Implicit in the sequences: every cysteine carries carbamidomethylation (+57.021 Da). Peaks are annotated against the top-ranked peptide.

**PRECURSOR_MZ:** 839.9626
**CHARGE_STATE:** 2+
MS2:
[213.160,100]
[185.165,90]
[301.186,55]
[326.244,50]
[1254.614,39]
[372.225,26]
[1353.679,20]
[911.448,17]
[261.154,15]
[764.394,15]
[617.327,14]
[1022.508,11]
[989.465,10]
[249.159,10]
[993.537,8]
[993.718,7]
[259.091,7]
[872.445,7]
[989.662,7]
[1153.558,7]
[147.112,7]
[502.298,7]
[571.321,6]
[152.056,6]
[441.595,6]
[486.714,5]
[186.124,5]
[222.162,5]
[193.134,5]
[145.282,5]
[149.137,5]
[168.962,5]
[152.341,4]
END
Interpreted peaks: y1 147.11, a2 185.17, b2 213.16, y2 261.15, b3 326.24, y4 502.30, y5 617.33, y6 764.39, y7 911.45, y8-NH3 1022.51, y9 1153.56, y10 1254.61, y11 1353.68
Top candidate: LVLVTNQFFDQLNK - very strong, 99%
PTMs: none
Calculated mass: 1677.9090 Da
Precursor error: +1.0 ppm
Intensity explained: 67%
Backbone bonds with an ion: 10 of 13
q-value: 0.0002
Source protein: RNA helicase (let-355, O01598)
Taxon: Caenorhabditis elegans
Residues the ladder does not order: L1-V2, N6-Q7, Q11-L12

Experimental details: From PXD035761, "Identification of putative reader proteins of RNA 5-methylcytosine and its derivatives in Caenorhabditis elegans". Species: Caenorhabditis elegans. Whole-worm lysate pulldown with biotinylated modified RNA baits; TCEP reduction, iodoacetamide alkylation, Lys-C/trypsin digestion, C18 desalting; nano RP-LC (50 cm EASY-Spray C18, 4 h gradient) on Q Exactive, DDA top-15 HCD; MaxQuant, iBAQ. Recorded for this sample: material: whole worm lysate, RNA bait pulldown; time: gravid adult; medium: NGM plates with E. coli HB101. Digestion protease: trypsin. The instrument in this experiment was Q Exactive. Fragments with a clear isotope pattern were recalculated as singly charged ions.